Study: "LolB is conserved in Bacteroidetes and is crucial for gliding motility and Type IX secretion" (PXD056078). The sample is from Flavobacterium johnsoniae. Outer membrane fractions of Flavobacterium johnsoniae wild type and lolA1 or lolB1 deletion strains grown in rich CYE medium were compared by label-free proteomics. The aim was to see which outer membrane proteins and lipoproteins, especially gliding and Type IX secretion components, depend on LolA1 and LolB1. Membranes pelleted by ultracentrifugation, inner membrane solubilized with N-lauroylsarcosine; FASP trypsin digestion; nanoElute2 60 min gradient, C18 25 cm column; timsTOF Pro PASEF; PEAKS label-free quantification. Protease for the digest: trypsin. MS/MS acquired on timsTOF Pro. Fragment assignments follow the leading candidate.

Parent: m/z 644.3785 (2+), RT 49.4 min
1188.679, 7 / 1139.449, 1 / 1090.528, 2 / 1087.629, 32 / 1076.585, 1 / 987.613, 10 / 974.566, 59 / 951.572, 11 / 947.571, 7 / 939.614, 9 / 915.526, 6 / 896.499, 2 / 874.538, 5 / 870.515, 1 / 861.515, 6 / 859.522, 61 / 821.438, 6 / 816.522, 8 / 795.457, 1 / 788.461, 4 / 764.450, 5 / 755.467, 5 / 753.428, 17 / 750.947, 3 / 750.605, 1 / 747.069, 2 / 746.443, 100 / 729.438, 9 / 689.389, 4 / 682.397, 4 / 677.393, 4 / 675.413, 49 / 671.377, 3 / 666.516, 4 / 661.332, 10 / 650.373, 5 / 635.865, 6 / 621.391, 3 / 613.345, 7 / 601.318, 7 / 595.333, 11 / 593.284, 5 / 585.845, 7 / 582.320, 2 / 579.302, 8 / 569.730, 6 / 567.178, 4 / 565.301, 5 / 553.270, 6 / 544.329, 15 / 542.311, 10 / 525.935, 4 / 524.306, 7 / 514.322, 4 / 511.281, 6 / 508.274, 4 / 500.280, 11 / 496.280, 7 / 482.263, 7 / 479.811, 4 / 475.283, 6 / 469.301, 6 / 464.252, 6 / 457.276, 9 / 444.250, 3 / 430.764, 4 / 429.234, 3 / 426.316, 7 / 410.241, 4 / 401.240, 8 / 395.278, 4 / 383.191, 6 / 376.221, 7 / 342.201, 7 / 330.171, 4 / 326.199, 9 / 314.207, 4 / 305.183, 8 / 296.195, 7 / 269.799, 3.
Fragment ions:
- 305.18: y3 +GTK
- 376.22: y4 +A
- 475.28: y5 +V
- 675.41: y7 +SL
- 746.44: y8 +A
- 859.52: y9 +L
- 974.57: y10 +D
- 1087.63: y11 +L
- 544.33: y11^2+
- 1188.68: y12 +T
- 314.21: b3 +VTL
- 429.23: b4 +D
- 542.31: b5 +L
- 613.35: b6 +A
- 457.28: y5-18
- 585.85: y12-18^2+
- 296.20: b3-18
- 524.31: b5-18
- 795.46: b8-18
- 401.24: a4
- 514.32: a5
- 635.87: precursor-17^2+
- 342.20: int LDL
Ranking:
1) VTLDLASLVAGTK - 99%
Mods: none | Formula: C57H102N14O19 | Calculated monoisotopic mass: 1286.7446 Da | Matched intensity: 58% | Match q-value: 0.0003 | Neutral mass: 1286.742 Da